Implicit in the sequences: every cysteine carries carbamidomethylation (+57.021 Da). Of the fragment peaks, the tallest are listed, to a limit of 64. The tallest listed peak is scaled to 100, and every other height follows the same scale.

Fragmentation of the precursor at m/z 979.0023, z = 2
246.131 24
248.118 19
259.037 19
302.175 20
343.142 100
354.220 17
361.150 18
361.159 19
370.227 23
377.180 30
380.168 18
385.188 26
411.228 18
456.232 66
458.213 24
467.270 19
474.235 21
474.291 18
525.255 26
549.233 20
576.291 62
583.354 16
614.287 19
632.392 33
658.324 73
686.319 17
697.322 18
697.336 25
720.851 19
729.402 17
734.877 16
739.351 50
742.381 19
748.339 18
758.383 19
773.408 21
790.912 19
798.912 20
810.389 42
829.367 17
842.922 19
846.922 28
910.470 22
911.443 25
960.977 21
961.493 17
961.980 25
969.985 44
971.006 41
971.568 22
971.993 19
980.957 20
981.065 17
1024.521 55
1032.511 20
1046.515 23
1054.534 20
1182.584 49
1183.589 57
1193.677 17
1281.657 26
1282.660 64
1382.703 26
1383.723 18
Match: CLSLTTLSAVTAYHYTR, probability 99%
Mods: only the fixed ones | Error: +6.4 ppm | Share of listed intensity explained: 35% | Bonds covered: 8 of 16 | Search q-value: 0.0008 | Neutral mass: 1955.990 Da
Peak labels: {"246.131": "a2", "343.142": "b3-H2O", "361.150": "b3", "456.232": "b4-H2O", "474.235": "b4", "576.291": "y4", "658.324": "b6-H2O", "739.351": "y5", "742.381": "y13++", "798.912": "y14++", "810.389": "y6", "911.443": "y7", "969.985": "prec-H2O++", "1281.657": "y11", "1382.703": "y12"}

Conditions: The sample comes from Adineta vaga. Sample details: material: whole animal soluble protein extract. Protease: trypsin. The peptides were measured on timsTOF Pro.